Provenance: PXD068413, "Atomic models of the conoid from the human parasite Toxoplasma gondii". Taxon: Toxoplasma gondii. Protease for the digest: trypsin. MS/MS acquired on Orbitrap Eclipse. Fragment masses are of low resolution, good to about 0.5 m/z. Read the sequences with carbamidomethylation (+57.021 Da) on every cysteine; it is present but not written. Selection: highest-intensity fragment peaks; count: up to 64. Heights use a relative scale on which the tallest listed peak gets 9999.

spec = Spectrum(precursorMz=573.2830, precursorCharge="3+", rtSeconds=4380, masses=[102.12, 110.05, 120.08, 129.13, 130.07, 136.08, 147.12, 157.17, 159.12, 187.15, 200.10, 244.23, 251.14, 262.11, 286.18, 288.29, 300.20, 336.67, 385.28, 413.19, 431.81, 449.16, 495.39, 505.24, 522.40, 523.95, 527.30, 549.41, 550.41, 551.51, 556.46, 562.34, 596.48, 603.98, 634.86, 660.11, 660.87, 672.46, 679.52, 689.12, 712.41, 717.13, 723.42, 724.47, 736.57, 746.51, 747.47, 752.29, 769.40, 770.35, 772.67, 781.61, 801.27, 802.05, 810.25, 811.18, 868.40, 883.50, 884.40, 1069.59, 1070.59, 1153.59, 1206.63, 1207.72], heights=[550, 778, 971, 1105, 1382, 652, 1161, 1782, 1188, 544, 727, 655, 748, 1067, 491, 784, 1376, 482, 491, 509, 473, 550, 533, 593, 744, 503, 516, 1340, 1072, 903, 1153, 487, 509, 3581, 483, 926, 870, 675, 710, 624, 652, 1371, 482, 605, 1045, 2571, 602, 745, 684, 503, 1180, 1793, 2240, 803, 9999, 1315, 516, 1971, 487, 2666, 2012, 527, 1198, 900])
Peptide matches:
1) VGELLHWNGYTWDK	almost certain, 99%
PTMs: none
Calculated monoisotopic mass: 1716.8260 Da
Precursor mass error: +0.7 ppm
Explained intensity: 55%
Cleavages seen: 11 of 13
Protein: Uncharacterized protein (TGME49_232130, A0A125YLA3)
Protein positions: 302-315
Neutral mass: 1716.827 Da
Residues whose order the peaks leave open: T11-W12
Annotated peaks:
mz,ion
110.05,H immonium
129.13,a2+ or y1-H2O+
136.08,Y immonium
147.12,y1+
157.17,b2+
159.12,W immonium
244.23,y2-H2O+
262.11,y2+
286.18,b3+
385.28,y6++
549.41,y4+
603.98,y9++
712.41,y5+
717.13,y11++
769.40,y6+
772.67,y12-H2O++
781.61,y12++
810.25,y13++
883.50,y7+
884.40,y7+ isotope
1069.59,y8+
1070.59,y8+ isotope
1206.63,y9+
1207.72,y9+ isotope